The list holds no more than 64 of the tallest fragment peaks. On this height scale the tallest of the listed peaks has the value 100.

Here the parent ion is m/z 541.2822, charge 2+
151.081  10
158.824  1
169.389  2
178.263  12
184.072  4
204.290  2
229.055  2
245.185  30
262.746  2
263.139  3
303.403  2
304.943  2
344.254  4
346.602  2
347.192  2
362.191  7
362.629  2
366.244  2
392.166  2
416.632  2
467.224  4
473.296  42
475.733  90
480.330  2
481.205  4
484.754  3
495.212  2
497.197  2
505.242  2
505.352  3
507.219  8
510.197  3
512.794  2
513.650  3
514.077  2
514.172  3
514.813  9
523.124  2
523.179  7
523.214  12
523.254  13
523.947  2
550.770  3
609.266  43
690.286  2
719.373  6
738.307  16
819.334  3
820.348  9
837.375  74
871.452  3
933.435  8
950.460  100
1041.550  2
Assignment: FFDAQEVLL (0.99)
Molecular formula: C52H76N10O15
Calculated monoisotopic mass: 1080.5492 Da
Error: +0.6 ppm
Bonds covered: 5 of 8
Interpreted peaks:
| m/z | ion |
|---|---|
| 245.185 | y2 |
| 344.254 | y3 |
| 473.296 | y4 |
| 481.205 | b4 |
| 609.266 | b5 |
| 738.307 | b6 |
| 820.348 | b7-NH3 |
| 837.375 | b7 |
| 933.435 | b8-NH3 |
| 950.460 | b8 |

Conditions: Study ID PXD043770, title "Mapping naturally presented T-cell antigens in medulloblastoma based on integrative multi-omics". Species: Homo sapiens. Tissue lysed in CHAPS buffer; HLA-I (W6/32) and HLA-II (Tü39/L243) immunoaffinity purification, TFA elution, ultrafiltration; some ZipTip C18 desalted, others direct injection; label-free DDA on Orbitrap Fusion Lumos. Sample conditions: material: brain tumor tissue; clinical group: medulloblastoma; extract: HLA class I immunoprecipitation (W6/32). The workflow contained no protease digestion step. Peptides were fragmented with CID and the spectra were recorded on Orbitrap Fusion Lumos.